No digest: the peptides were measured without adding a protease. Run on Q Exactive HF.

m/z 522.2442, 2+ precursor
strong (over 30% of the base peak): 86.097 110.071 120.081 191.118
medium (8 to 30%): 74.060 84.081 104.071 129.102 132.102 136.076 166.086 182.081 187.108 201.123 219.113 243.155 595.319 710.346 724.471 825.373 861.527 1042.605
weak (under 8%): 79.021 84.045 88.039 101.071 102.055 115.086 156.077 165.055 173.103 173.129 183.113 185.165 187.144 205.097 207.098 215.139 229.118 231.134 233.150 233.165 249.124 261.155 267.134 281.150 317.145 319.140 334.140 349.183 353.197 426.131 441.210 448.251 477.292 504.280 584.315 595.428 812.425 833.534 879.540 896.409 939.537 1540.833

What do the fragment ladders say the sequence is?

The precursor m/z of 522.2442 at charge 2+ translates to a neutral mass of 1042.474 Da.

Series: y; read from: C-terminus; start: water plus a proton (19.018):
y? 349.183: +330.165 = an unresolved gap
y? 448.251: +99.068 = V
y? 595.319: +147.068 = F
y? 710.346: +115.027 = D
y? 825.373: +115.027 = D
y? 896.409: +71.036 = A
The gap from the last y ion to the whole peptide (MH+) is 147.07, which corresponds to F

Reading the b ions from the N-terminus, with a proton (1.007) as the start:
b2 219.113: +218.106 = a gap that fits A + F (order open)
b3 334.140: +115.027 = D

Putting the steps together: FADDFV<330.165>. This is not a full sequence.

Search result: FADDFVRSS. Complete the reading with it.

RSS accounts for the 330.165 gap (calc. 330.165).
The whole peptide comes to 1042.472 Da, against 1042.474 measured.

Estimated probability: 99%
Peak labels: y1-H2O = 88.04, imm F = 120.08, a2 = 191.12, b2 = 219.11, b3 = 334.14, y3 = 349.18, y4 = 448.25, y5 = 595.32, y6 = 710.35, y7 = 825.37, y8 = 896.41